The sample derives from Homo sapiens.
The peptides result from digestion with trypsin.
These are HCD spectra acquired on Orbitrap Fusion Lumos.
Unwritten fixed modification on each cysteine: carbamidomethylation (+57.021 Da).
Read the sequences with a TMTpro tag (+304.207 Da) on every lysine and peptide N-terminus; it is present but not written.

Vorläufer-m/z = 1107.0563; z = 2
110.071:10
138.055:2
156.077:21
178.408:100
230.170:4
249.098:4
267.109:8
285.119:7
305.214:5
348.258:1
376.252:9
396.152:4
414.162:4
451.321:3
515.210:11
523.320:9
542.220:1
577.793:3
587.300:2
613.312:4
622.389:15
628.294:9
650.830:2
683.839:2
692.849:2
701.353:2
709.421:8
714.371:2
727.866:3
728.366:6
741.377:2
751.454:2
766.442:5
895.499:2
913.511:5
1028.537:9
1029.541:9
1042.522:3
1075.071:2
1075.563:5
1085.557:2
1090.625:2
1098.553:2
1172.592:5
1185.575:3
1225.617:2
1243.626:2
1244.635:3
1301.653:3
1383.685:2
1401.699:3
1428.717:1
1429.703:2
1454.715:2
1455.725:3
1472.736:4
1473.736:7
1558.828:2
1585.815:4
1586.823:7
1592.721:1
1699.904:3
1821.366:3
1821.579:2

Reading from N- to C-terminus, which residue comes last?
Histidine (H)

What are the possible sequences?
  AFVSGFDGSAGTAIITEEH (confidence 0.99)

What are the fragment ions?
110.071 H immonium; 156.077 y1; 267.109 y2-H2O; 285.119 y2; 305.214 whole tag; 348.258 a1; 376.252 b1; 396.152 y3-H2O; 414.162 y3; 515.210 y4; 523.320 b2; 622.389 b3; 628.294 y5; 709.421 b4; 741.377 y6; 766.442 b5; 895.499 b6-H2O; 913.511 b6; 1028.537 b7; 1029.541 b7 13C; 1085.557 b8; 1172.592 b9; 1185.575 y12; 1225.617 b10-H2O; 1243.626 b10; 1244.635 b10 13C; 1383.685 b12-H2O; 1401.699 b12; 1454.715 b13-H2O; 1472.736 b13; 1473.736 b13 13C; 1585.815 b14